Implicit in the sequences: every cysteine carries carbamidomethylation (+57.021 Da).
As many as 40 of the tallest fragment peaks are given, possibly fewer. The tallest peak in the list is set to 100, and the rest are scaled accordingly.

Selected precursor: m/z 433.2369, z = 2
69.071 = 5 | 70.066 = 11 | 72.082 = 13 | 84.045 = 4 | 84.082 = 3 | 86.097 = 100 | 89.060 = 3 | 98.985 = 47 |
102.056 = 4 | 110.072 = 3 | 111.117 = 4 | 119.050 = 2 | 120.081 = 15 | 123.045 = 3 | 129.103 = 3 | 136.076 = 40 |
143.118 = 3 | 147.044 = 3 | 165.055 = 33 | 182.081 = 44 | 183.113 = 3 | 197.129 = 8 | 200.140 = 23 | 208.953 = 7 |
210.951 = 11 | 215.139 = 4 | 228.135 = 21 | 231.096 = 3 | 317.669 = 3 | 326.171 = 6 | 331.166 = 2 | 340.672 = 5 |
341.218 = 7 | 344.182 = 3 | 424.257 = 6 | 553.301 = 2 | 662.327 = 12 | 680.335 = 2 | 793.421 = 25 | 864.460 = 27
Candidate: NILTEIY
Probability: 0.70
Measured neutral mass: 864.459 Da
Fragment annotation: y1+ 182.08, b2+ 228.14, b3+ 341.22, b4-H2O+ 424.26, b5-H2O+ 553.30, a2+ 200.14, LT-H2O internal 197.13, LT internal 215.14, TE internal 231.10, LTE-H2O internal 326.17, LTE internal 344.18, imm E-H2O 84.05, imm L/I 86.10, imm E 102.06, imm Y 136.08

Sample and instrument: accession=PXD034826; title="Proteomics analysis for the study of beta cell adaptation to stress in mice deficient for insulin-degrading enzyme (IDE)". Biological source: Mus musculus. Recorded for this sample: strain: NOD; material: pancreatic islets. The digestion used trypsin. Instrument | timsTOF. Processing: isotope clusters collapsed and converted to charge 1; other peaks left as measured.